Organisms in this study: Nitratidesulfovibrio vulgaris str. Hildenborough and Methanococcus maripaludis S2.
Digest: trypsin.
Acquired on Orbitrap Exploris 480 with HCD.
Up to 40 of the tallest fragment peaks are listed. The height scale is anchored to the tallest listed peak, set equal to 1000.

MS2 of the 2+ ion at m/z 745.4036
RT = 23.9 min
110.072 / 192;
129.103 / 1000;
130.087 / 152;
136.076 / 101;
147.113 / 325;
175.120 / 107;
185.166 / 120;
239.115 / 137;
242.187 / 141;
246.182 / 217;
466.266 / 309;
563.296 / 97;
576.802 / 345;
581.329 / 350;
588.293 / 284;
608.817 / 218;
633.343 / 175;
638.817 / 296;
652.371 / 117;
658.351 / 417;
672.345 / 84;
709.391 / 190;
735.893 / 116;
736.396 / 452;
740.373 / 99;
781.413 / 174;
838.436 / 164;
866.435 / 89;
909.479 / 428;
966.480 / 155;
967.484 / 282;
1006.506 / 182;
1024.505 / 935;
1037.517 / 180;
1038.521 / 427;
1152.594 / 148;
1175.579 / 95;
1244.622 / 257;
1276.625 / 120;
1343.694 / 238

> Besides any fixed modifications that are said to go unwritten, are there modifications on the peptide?
Yes, namely cyclisation to pyroglutamate on the N-terminus.

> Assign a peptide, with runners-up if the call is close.
- [Gln->pyro-Glu]-QLLKDAEKDGYVK | 99%

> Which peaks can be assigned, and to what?
129.103: y1-H2O
1024.505: y9
736.396: prec-H2O(2+)
909.479: y8
581.329: b5
576.802: y10(2+)
147.113: y1
466.266: y4
1244.622: b11
1343.694: b12
246.182: y2
709.391: y6
633.343: y11(2+)
781.413: b7
838.436: y7
130.087: y1-NH3
1152.594: y10
242.187: int. LK
652.371: b6
136.076: imm. Y
672.345: b12(2+)

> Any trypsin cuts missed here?
After K4 and K8; 2 in total.